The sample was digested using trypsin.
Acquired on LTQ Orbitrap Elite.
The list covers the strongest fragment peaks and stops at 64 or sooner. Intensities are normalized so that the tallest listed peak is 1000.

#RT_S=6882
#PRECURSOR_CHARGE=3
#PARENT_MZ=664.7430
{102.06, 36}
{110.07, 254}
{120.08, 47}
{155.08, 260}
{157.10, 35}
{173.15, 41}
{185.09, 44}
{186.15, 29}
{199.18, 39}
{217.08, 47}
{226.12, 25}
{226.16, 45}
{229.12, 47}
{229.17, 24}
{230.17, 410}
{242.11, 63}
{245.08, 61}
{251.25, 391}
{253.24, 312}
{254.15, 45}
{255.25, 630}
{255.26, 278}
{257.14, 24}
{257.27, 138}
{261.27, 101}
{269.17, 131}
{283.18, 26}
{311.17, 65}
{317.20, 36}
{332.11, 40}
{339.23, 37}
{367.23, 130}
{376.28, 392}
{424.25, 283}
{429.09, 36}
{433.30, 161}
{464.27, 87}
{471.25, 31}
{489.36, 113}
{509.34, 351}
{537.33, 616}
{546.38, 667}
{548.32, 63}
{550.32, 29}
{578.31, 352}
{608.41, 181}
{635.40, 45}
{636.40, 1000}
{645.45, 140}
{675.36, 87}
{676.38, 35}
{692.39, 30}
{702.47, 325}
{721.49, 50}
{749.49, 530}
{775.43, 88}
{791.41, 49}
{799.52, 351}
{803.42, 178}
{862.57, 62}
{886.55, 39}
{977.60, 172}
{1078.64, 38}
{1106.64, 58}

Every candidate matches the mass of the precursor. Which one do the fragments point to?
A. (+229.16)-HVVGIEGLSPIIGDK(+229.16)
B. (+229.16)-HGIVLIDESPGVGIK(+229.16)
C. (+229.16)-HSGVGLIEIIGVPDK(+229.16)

(+229.16)-HGIVLIDESPGVGIK(+229.16), choice B. Per candidate, the matched b and y ions number 3 for A, 16 for B and 2 for C.

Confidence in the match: probable, 90%
Interpreted peaks:
- imm E, 102.06
- imm H, 110.07
- internal PG, 155.08
- internal GV, 157.10
- internal SP, 185.09
- internal ES, 217.08
- internal ID, 229.12
- intact tag, 230.17
- internal SPG, 242.11
- internal DE, 245.08
- internal PGV, 254.15
- b3^2+, 269.17
- internal PGVG, 311.17
- internal DES, 332.11
- a1, 339.23
- b1, 367.23
- y1, 376.28
- b2, 424.25
- internal LIDE, 471.25
- y2, 489.36
- a3, 509.34
- b3, 537.33
- y3, 546.38
- a4, 608.41
- b4, 636.40
- y4, 645.45
- y5, 702.47
- a5, 721.49
- b5, 749.49
- y6, 799.52
- b6, 862.57
- y7, 886.55
- b7, 977.60
- b8, 1106.64